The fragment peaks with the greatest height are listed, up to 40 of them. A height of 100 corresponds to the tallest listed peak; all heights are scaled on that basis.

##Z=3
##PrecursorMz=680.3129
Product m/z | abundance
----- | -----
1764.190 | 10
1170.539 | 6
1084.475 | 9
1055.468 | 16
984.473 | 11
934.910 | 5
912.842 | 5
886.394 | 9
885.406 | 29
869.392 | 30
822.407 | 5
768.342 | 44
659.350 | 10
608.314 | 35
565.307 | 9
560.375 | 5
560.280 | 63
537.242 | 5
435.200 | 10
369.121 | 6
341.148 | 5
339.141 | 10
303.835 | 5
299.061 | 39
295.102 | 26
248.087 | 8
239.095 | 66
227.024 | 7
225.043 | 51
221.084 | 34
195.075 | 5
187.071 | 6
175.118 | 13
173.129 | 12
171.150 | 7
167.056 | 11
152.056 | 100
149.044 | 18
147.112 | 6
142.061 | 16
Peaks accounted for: 175.12: y1, 435.20: y7^2, 608.31: y5, 768.34: y6, 869.39: y7, 885.41: b8, 934.91: y16^2, 984.47: b9, 1170.54: b11
Proposed peptide: VANERGEEVGETC[Carbamidomethyl]GYNVR
How sure: strong
Other candidates: none close
PTMs: carbamidomethylation on C13
Molecular formula: C82H131N27O32S
Monoisotopic mass: 2037.9174 Da
Precursor mass error: -0.3 ppm
Cleavages seen: 7 of 17
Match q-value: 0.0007
Measured neutral mass: 2037.917 Da

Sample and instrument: In terms of species, the sample is from Caenorhabditis elegans. Experimental condition: material: whole worm lysate, RNA bait pulldown; time: gravid adult; medium: NGM plates with E. coli HB101. The enzyme used for digestion was trypsin. Acquisition instrument: Q Exactive. Note that fragments of known charge are reported as if singly charged.